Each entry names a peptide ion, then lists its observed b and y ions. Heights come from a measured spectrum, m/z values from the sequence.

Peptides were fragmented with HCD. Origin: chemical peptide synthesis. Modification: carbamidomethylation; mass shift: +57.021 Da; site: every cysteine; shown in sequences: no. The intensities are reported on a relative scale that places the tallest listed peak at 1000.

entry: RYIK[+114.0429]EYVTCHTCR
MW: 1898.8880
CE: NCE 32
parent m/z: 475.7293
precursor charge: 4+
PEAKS
175.119 <570> [y1]
287.132 <200> [y4^2]
320.172 <430> [b2]
335.150 <190> [y2]
338.200 <100> [b4^2]
367.147 <350> [y5^2]
402.722 <50> [b5^2]
417.671 <860> [y6^2]
433.256 <990> [b3]
436.197 <590> [y3]
443.220 <170> [b9^3]
467.205 <780> [y7^2]
548.737 <650> [y8^2]
573.256 <710> [y4]
613.258 <300> [y9^2]
675.394 <50> [b4]
733.287 <550> [y5]
804.436 <90> [b5]
834.335 <1000> [y6]
933.403 <210> [y7]
END

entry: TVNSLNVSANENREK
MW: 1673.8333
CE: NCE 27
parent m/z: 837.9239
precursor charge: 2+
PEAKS
147.113 <70> [y1]
201.123 <140> [b2]
315.166 <150> [b3]
402.198 <160> [b4]
432.257 <20> [y3]
515.282 <100> [b5]
546.299 <110> [y4]
580.786 <50> [y10^2]
629.325 <130> [b6]
637.328 <70> [y11^2]
675.342 <70> [y5]
680.844 <190> [y12^2]
728.394 <210> [b7]
737.866 <1000> [y13^2]
764.871 <60> [b14^2]
787.400 <70> [y14^2]
789.385 <170> [y6]
815.426 <70> [b8]
860.422 <210> [y7]
886.463 <20> [b9]
947.454 <890> [y8]
1046.522 <290> [y9]
1160.565 <600> [y10]
1273.650 <140> [y11]
1360.682 <70> [y12]
1474.724 <80> [y13]
END

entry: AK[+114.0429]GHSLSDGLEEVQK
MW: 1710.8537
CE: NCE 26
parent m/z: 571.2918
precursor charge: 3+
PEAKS
147.113 <250> [y1]
275.171 <80> [y2]
298.151 <130> [b5^2]
314.182 <60> [b2]
354.693 <520> [b6^2]
373.208 <80> [y6^2]
374.240 <170> [y3]
398.209 <360> [b7^2]
401.719 <80> [y7^2]
455.723 <590> [b8^2]
459.232 <50> [y8^2]
484.233 <410> [b9^2]
503.282 <250> [y4]
508.263 <200> [b4]
540.775 <490> [b10^2]
559.290 <170> [y10^2]
595.295 <160> [b5]
605.297 <330> [b11^2]
632.325 <1000> [y5]
669.818 <370> [b12^2]
699.847 <380> [y13^2]
708.379 <160> [b6]
719.352 <140> [b13^2]
745.409 <210> [y6]
783.381 <290> [b14^2]
795.411 <130> [b7]
802.430 <540> [y7]
820.916 <80> [y14^2]
910.438 <140> [b8]
917.457 <420> [y8]
967.459 <190> [b9]
1004.490 <730> [y9]
1080.543 <60> [b10]
END

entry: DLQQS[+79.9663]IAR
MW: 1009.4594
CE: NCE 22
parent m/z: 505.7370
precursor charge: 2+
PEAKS
175.119 <190> [y1]
229.118 <450> [b2]
246.156 <250> [y2]
357.177 <280> [b3]
359.240 <90> [y3]
391.681 <1000> [y6^2]
448.223 <240> [y7^2]
485.235 <80> [b4]
526.238 <350> [y4]
654.297 <450> [y5]
765.318 <530> [b6]
782.356 <240> [y6]
836.355 <40> [b7]
END

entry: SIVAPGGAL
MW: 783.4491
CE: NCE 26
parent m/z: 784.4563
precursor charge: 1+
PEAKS
201.123 <20> [b2]
300.192 <100> [b3]
371.229 <60> [b4]
414.235 <1000> [y5]
485.272 <230> [y6]
582.325 <30> [b7]
584.340 <30> [y7]
653.362 <60> [b8]
END

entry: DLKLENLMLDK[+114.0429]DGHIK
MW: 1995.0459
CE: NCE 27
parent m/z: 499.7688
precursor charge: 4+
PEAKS
147.113 <110> [y1]
227.642 <20> [y4^2]
229.118 <70> [b2]
260.197 <80> [y2]
300.174 <20> [b5^2]
347.189 <50> [y8^3]
357.195 <40> [b6^2]
390.869 <40> [y9^3]
397.256 <20> [y3]
406.225 <90> [y6^2]
413.737 <30> [b7^2]
428.564 <20> [y10^3]
454.277 <90> [y4]
463.738 <280> [y7^2]
470.297 <40> [b4]
520.280 <1000> [y8^2]
569.304 <130> [y5]
585.800 <760> [y9^2]
589.986 <180> [y14^3]
599.340 <150> [b5]
642.342 <100> [y10^2]
699.364 <60> [y11^2]
713.383 <470> [b6]
714.382 <170> [b11^2]
763.885 <20> [y12^2]
811.442 <100> [y6]
820.427 <20> [y13^2]
826.467 <210> [b7]
926.469 <190> [y7]
957.507 <20> [b8]
1039.553 <60> [y8]
END

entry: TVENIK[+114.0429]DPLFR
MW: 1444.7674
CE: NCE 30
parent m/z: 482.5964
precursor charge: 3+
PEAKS
175.119 <70> [y1]
201.123 <230> [b2]
266.666 <160> [y4^2]
322.187 <110> [y2]
330.166 <30> [b3]
435.271 <80> [y3]
444.209 <60> [b4]
445.248 <80> [y6^2]
501.790 <110> [y7^2]
532.324 <1000> [y4]
557.293 <140> [b5]
558.812 <30> [y8^2]
623.333 <50> [y9^2]
647.351 <370> [y5]
672.867 <10> [y10^2]
889.489 <170> [y6]
1002.573 <40> [y7]
END

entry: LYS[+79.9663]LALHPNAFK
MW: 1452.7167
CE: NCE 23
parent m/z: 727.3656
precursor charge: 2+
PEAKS
147.113 <110> [y1]
277.155 <100> [b2]
294.181 <110> [y2]
365.218 <60> [y3]
444.153 <110> [b3]
479.261 <40> [y4]
505.793 <40> [y9^2]
576.314 <1000> [y5]
580.779 <30> [b10^2]
589.292 <470> [y10^2]
628.274 <120> [b5]
654.313 <40> [b11^2]
670.824 <150> [y11^2]
713.373 <730> [y6]
741.358 <60> [b6]
826.457 <390> [y7]
878.417 <510> [b7]
897.494 <490> [y8]
1010.578 <200> [y9]
1160.550 <80> [b10]
1177.577 <110> [y10]
1307.618 <150> [b11]
END

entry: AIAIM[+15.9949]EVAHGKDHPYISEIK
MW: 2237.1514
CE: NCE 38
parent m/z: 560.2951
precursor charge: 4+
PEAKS
147.113 <550> [y1]
185.128 <1000> [b2]
256.166 <170> [b3]
260.197 <650> [y2]
389.239 <70> [y3]
425.239 <220> [y7^2]
476.271 <320> [y4]
493.769 <20> [y8^2]
589.356 <240> [y5]
615.330 <20> [y10^2]
623.977 <20> [y16^3]
643.841 <110> [y11^2]
661.672 <20> [y17^3]
712.370 <200> [y12^2]
747.889 <190> [y13^2]
752.419 <190> [y6]
849.472 <490> [y7]
861.944 <80> [y15^2]
935.462 <60> [y16^2]
986.531 <120> [y8]
1101.557 <80> [y9]
1229.652 <20> [y10]
1286.674 <140> [y11]
END

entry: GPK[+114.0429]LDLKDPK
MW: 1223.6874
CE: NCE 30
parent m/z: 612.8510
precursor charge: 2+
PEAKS
147.113 <90> [y1]
155.081 <20> [b2]
244.166 <1000> [y2]
359.193 <30> [y3]
397.219 <170> [b3]
487.287 <20> [y4]
510.303 <90> [b4]
584.340 <60> [y9^2]
600.372 <40> [y5]
625.330 <50> [b5]
715.398 <60> [y6]
738.414 <70> [b6]
828.483 <90> [y7]
981.536 <610> [b8]
1070.620 <20> [y8]
1078.589 <20> [b9]
END

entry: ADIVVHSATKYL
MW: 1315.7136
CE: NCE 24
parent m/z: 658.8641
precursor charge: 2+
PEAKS
132.102 <20> [y1]
187.071 <20> [b2]
295.165 <500> [y2]
300.155 <260> [b3]
399.224 <310> [b4]
410.222 <50> [y7^2]
423.260 <90> [y3]
459.756 <60> [y8^2]
498.292 <140> [b5]
509.290 <240> [y9^2]
511.785 <190> [b10^2]
524.308 <60> [y4]
565.832 <380> [y10^2]
593.317 <1000> [b11^2]
595.345 <60> [y5]
623.346 <40> [y11^2]
635.351 <170> [b6]
682.377 <180> [y6]
722.383 <60> [b7]
793.420 <70> [b8]
819.436 <290> [y7]
894.468 <200> [b9]
918.504 <210> [y8]
1017.573 <60> [y9]
1022.563 <340> [b10]
1130.657 <10> [y10]
1185.626 <10> [b11]
END

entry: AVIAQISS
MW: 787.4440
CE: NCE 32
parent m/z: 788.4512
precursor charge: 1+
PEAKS
171.113 <330> [b2]
193.082 <90> [y2]
284.197 <1000> [b3]
306.166 <60> [y3]
355.234 <600> [b4]
434.225 <70> [y4]
483.293 <470> [b5]
596.377 <170> [b6]
END

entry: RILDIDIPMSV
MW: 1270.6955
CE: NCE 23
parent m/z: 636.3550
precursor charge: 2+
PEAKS
118.086 <10> [y1]
205.118 <150> [y2]
420.253 <30> [b7^2]
433.212 <580> [y4]
468.779 <140> [b8^2]
498.303 <10> [b4]
534.299 <30> [b9^2]
577.816 <50> [b10^2]
611.388 <30> [b5]
726.414 <130> [b6]
839.499 <1000> [b7]
1067.592 <250> [b9]
1154.624 <30> [b10]
END

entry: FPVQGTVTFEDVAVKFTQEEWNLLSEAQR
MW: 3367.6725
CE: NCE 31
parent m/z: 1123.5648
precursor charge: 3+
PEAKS
175.119 <270> [y1]
245.128 <1000> [b2]
303.178 <80> [y2]
344.197 <450> [b3]
374.215 <420> [y3]
472.255 <460> [b4]
503.257 <290> [y4]
590.289 <900> [y5]
703.373 <610> [y6]
729.393 <300> [b7]
816.457 <400> [y7]
830.441 <130> [b8]
930.500 <650> [y8]
939.971 <430> [y15^2]
977.509 <300> [b9]
989.505 <220> [y16^2]
1025.024 <90> [y17^2]
1074.558 <420> [y18^2]
1106.552 <120> [b10]
1116.580 <720> [y9]
1132.071 <140> [y19^2]
1221.579 <820> [b11]
1245.622 <640> [y10]
1270.127 <250> [y21^2]
1320.647 <720> [b12]
1370.185 <110> [y23^2]
1374.665 <560> [y11]
1391.684 <110> [b13]
1449.219 <700> [y25^2]
1490.753 <240> [b14]
1502.723 <470> [y12]
1513.249 <260> [y26^2]
1562.783 <250> [y27^2]
1603.771 <800> [y13]
1750.839 <950> [y14]
1878.934 <240> [y15]
END